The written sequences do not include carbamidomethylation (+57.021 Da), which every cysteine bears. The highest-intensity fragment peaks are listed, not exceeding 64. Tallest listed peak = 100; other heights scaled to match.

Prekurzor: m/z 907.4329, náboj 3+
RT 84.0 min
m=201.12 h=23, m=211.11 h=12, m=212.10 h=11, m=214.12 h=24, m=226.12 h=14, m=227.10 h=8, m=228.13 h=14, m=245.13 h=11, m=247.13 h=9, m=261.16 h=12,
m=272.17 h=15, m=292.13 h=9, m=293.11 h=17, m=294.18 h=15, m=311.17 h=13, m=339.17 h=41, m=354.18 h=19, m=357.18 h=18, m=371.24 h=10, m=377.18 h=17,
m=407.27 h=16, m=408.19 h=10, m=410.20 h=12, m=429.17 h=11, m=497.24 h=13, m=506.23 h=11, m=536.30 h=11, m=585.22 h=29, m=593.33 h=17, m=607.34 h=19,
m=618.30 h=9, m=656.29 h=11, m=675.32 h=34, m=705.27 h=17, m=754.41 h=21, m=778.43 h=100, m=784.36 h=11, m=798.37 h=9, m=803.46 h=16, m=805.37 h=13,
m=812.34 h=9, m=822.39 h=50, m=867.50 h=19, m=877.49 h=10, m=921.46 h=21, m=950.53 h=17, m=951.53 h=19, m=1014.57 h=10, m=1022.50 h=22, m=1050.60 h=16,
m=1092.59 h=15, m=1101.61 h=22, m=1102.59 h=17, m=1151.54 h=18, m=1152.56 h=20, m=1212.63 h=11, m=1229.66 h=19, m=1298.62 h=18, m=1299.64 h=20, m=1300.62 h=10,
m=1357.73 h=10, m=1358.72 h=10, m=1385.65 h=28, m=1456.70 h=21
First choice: NVYESSPEQDDVQQSFLFAELFK (confident)
Modified residues: none
Calculated mass: 2719.2653 Da
Matched intensity: 21%
Bond coverage: 13 of 22
Residues the ladder does not order: N1-V2, S5-V12, F22-K23
Peaks accounted for: b2 = 214.12, y2 = 294.18, b3 = 377.18, y3 = 407.27, b4 = 506.23, y4 = 536.30, y5 = 607.34, y6 = 754.41, y7 = 867.50, y8 = 1014.57, y9 = 1101.61, y10-NH3 = 1212.63, y10 = 1229.66, y11 = 1357.73, y11 13C = 1358.72

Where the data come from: The protease used was trypsin. Peptide fragmentation: HCD.